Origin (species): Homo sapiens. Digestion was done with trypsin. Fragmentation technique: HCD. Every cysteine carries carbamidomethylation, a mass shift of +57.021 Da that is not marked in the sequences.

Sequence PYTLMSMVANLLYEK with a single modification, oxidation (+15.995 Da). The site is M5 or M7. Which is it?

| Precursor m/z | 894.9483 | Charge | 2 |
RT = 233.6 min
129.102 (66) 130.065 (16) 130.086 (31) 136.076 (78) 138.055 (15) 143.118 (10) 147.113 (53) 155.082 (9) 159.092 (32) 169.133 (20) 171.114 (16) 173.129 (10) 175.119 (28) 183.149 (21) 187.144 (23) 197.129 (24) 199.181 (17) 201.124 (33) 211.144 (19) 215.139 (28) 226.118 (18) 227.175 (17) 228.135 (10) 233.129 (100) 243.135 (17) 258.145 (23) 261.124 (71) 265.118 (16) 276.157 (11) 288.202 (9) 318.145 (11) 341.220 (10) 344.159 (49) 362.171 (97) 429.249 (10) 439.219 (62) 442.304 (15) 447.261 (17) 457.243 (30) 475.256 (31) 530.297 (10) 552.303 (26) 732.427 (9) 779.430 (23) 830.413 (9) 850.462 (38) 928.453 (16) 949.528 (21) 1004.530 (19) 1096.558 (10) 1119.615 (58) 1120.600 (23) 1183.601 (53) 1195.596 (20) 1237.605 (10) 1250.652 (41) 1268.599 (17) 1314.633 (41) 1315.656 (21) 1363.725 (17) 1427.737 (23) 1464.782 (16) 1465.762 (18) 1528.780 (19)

Fits M7, not M5: y(9) at 1096.558 and y(10) at 1183.601. Modification site M7, peptide PYTLMSM[+15.9949]VANLLYEK.

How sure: confident, 99%
Assigned peaks: 129.102 is y(1)-18, 130.086 is y(1)-17, 136.076 is imm. Y, 143.118 is VA-28 internal, 147.113 is y(1), 171.114 is VA internal, 187.144 is TL-28 internal, 197.129 is TL-18 internal, 199.181 is LL-28 internal, 215.139 is TL internal, 227.175 is LL internal, 228.135 is NL internal, 233.129 is a(2), 258.145 is y(2)-18, 261.124 is b(2), 265.118 is YT internal, 276.157 is y(2), 341.220 is NLL internal, 344.159 is b(3)-18, 362.171 is b(3), 439.219 is y(3), 447.261 is a(4), 457.243 is b(4)-18, 475.256 is b(4), 552.303 is y(4), 779.430 is y(6), 850.462 is y(7), 949.528 is y(8), 1096.558 is y(9), 1183.601 is y(10), 1237.605 is b(11), 1250.652 is y(11)-64, 1314.633 is y(11), 1363.725 is y(12)-64, 1427.737 is y(12), 1464.782 is y(13)-64, 1528.780 is y(13)